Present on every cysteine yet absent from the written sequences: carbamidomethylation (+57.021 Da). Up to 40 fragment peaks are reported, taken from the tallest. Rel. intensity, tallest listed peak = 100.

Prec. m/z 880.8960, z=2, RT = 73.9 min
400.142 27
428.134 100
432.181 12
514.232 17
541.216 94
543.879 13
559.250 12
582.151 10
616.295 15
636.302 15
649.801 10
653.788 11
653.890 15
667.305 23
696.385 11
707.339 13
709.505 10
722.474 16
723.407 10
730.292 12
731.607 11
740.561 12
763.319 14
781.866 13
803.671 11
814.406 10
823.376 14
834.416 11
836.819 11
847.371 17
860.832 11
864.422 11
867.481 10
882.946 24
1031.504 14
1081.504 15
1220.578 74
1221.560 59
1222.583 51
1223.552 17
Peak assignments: -
ID: no reliable match

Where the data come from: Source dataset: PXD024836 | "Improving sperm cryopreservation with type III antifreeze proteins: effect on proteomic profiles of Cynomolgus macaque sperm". The digesting enzyme was trypsin. Instrument used: timsTOF Pro.